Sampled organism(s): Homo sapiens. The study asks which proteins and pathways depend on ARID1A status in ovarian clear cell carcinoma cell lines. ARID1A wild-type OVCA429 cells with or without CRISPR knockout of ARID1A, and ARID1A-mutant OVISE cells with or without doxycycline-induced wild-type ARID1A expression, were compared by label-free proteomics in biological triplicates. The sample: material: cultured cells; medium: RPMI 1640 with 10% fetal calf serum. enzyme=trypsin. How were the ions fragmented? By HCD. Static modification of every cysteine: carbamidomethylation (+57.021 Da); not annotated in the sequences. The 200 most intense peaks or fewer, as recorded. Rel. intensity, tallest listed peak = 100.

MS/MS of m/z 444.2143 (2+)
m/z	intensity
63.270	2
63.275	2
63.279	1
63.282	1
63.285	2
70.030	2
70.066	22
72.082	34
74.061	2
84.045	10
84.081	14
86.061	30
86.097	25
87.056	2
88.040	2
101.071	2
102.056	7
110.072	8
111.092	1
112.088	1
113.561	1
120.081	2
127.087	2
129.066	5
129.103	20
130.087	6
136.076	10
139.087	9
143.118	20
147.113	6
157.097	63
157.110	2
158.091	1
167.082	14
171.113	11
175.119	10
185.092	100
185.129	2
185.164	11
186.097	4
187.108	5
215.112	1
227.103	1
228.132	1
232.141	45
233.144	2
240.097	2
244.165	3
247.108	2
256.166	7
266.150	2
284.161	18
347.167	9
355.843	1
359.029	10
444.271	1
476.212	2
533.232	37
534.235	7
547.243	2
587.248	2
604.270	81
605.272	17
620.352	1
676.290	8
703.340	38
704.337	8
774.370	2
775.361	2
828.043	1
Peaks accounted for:
175.119 y1+
232.141 y2+
347.167 y3+
476.212 y4+
533.232 y5+
604.270 y6+
703.340 y7+
774.370 y8+
185.092 b2+
284.161 b3+
157.110 y1-H2O+
158.091 y1-NH3+
215.112 y2-NH3+
587.248 y6-NH3+
167.082 b2-H2O+
266.150 b3-H2O+
86.061 a1+
157.097 a2+
256.166 a3+
101.071 internal AG-CO
129.066 internal AG
143.118 internal AV-CO
171.113 internal AV
228.132 internal VAG
72.082 immonium V
84.045 immonium E-H2O
88.040 immonium D
102.056 immonium E
112.088 immonium R-NH3
186.097 b2+ 13C
233.144 y2+ 13C
534.235 y5+ 13C
605.272 y6+ 13C
704.337 y7+ 13C
Candidate: [+42.0106]-AAVAGEDGR
Confidence: high, 99%
Other contenders: none close
Elemental formula: C35H58N12O15
Calculated mass: 886.4145 Da
Bonds covered: 8 of 8
Neutral mass: 886.414 Da
Order taken from the database: none